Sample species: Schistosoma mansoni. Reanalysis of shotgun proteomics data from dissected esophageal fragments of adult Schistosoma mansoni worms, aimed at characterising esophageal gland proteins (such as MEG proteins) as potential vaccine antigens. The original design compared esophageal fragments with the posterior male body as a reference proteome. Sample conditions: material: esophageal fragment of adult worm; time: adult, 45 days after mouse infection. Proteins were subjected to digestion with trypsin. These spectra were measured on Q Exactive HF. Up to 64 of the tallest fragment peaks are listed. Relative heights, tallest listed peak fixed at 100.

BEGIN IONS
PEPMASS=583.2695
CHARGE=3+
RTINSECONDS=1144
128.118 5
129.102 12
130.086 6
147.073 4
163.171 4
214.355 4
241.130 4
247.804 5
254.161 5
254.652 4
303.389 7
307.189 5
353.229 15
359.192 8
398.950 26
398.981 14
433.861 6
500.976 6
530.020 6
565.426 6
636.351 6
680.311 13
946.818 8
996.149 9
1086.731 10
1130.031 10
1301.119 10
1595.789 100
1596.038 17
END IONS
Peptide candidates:
* RPVPEGESSESSEETK (confidence 90%)
Mods: none | Molecular formula: C70H114N20O32 | Theoretical neutral mass: 1746.7908 Da | Mass error: -2.4 ppm | Cleavages seen: 4 of 15 | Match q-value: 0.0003 | Observed mass: 1746.787 Da
Fragment annotation: 680.311 y6; 254.161 b2; 353.229 b3; 636.351 b6; 129.102 y1-H2O; 130.086 y1-NH3; 359.192 y3-H2O